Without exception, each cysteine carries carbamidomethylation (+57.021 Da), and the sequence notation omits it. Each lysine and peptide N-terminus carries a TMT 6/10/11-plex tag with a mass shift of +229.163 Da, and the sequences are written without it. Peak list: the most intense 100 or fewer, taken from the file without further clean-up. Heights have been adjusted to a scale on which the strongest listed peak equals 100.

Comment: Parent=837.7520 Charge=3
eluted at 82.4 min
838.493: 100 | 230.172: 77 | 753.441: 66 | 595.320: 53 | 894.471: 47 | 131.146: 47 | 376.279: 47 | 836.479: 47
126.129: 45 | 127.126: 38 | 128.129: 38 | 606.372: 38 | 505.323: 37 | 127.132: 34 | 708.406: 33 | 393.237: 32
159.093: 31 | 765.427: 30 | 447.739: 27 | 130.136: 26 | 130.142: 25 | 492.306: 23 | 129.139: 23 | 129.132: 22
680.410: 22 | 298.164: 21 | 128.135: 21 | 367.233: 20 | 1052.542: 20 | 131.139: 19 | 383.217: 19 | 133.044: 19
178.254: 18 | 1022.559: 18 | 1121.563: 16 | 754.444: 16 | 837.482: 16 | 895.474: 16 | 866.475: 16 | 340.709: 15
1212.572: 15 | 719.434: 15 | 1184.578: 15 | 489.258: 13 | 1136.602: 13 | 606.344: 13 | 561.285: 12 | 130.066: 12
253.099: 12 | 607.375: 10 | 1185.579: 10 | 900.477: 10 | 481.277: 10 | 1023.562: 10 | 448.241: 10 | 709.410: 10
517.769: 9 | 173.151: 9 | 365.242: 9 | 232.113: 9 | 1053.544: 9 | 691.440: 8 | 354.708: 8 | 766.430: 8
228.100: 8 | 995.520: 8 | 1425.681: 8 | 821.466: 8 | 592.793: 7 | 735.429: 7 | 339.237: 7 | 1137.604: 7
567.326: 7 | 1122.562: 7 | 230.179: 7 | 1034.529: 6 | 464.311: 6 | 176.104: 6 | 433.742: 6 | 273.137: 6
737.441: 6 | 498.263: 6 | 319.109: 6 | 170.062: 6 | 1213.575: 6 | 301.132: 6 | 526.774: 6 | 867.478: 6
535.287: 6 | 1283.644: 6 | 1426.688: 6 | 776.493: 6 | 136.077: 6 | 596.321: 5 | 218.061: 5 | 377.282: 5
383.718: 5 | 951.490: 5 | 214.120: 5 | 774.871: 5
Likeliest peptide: HGGNLGETGCVNWM[Oxidation]FTEK
How sure: 0.99
Modifications: oxidation on M14; Chemical formula: C103[13C]8H169N27[15N]2O33S2; Calculated monoisotopic mass: 2510.2088 Da; Precursor error: +10.1 ppm; Backbone bonds with an ion: 15 of 17; From protein: Probable transcriptional regulatory protein Dhaf_3629 (Dhaf_3629, B8FQV9); Organism: Desulfitobacterium hafniense; Stretches of unproven order: V11-N12
Peak assignments:
126.129	tag reporter
127.126	tag reporter
127.132	tag reporter
128.129	tag reporter
128.135	tag reporter
129.132	tag reporter
129.139	tag reporter
130.136	tag reporter
130.142	tag reporter
131.139	tag reporter
131.146	tag reporter
133.044	Imm-C(cam)
159.093	Imm-W
214.120	internal-VN
218.061	internal-GC
230.172	cleaved tag
273.137	internal-NW-CO
298.164	b4++
301.132	internal-NW
319.109	internal-TGC
339.237	a1
354.708	b5++
367.233	b1
376.279	y1
377.282	y1 M+1
383.217	b6++
383.718	b6++ M+1
447.739	b7++
448.241	b7++ M+1
481.277	b3
489.258	b8-H2O++
498.263	b8++
505.323	y2
517.769	b9-H2O++
526.774	b9++
567.326	a4
595.320	b4
596.321	b4 M+1
606.372	y3
607.375	y3 M+1
680.410	a5
708.406	b5
709.410	b5 M+1
735.429	y4-H2O
753.441	y4
754.444	y4 M+1
765.427	b6
766.430	b6 M+1
836.479	y5-CH4SO
837.482	y5-CH4SO M+1
866.475	a7
867.478	a7 M+1
894.471	b7
895.474	b7 M+1
900.477	y5
995.520	b8
1022.559	y6-CH4SO
1023.562	y6-CH4SO M+1
1034.529	b9-H2O
1052.542	b9
1053.544	b9 M+1
1136.602	y7-CH4SO
1137.604	y7-CH4SO M+1
1184.578	a10
1185.579	a10 M+1
1212.572	b10
1213.575	b10 M+1
1425.681	b12
1426.688	b12 M+1

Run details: The analysed material came from Desulfitobacterium hafniense DCB-2. Sample details: strain: DCB-2; material: cells; extract: OFF-Gel peptide fraction; fraction: 05. Proteins were proteolysed with trypsin. Instrument: Orbitrap Fusion Lumos; fragmentation: HCD.